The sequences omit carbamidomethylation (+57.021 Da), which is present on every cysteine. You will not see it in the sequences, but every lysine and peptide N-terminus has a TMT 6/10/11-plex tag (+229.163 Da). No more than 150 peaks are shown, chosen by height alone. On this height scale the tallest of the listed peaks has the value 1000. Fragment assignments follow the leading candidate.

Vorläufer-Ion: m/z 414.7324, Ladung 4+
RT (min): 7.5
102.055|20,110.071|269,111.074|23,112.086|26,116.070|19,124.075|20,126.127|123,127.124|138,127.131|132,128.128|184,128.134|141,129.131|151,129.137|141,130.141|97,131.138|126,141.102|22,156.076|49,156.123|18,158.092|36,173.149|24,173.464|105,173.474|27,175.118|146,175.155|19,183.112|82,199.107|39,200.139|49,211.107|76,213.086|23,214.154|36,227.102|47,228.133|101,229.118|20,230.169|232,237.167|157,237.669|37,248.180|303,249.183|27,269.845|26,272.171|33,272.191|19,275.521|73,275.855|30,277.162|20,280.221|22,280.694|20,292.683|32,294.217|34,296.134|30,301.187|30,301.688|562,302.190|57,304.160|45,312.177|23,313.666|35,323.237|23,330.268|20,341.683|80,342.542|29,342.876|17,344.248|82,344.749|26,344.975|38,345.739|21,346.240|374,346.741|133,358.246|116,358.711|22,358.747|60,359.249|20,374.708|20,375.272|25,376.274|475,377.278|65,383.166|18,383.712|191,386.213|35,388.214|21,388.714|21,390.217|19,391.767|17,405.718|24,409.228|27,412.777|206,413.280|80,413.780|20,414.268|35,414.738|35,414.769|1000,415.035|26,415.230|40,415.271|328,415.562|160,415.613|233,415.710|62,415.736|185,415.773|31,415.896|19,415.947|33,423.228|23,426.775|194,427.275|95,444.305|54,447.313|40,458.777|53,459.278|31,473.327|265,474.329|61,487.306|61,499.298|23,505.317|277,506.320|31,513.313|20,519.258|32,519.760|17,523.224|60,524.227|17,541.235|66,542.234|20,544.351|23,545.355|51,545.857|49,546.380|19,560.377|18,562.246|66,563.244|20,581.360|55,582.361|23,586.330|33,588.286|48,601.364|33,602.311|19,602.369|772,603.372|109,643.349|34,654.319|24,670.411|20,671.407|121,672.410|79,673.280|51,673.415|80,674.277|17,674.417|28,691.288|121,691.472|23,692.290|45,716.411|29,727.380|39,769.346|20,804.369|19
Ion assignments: y1 175.12, y2 304.16, y4 562.25, y5 691.29, y6 804.37, b1^2 294.22, b2^2 358.25, b3^2 426.78, y1-NH3 158.09, y5-H2O 673.28, imm(E) 102.06, imm(H) 110.07, imm(R-NH3) 112.09, cleaved tag 230.17, reporter ion 126.13, reporter ion 127.12, reporter ion 127.13, reporter ion 128.13, reporter ion 128.13, reporter ion 129.13, reporter ion 129.14, reporter ion 130.14, reporter ion 131.14, imm(H) isotope 111.07, b2^2 isotope 358.75, b2^2 2nd isotope 359.25, b3^2 isotope 427.28, y4 isotope 563.24, y5-H2O isotope 674.28, y5 isotope 692.29
Assignment: KQHLEEEER
How sure: high, 90%
Mods: only the fixed ones
Elemental formula: C65[13C]8H120N18[15N]2O23
Cleavages seen: 7 of 8
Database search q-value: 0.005
Source protein: NADH-ubiquinone oxidoreductase-like protein (CTHT_0009140, G0S086)
Protein positions: 123-131
Order taken from the database: none

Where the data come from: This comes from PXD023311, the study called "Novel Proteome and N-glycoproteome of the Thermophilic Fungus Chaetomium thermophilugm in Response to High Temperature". Sample species: Thermochaetoides thermophila. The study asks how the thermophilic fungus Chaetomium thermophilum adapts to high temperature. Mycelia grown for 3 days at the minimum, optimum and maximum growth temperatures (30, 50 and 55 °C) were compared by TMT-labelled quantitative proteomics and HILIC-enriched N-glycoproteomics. Digestion: trypsin. Fragmentation by HCD; spectra measured on Q Exactive Plus.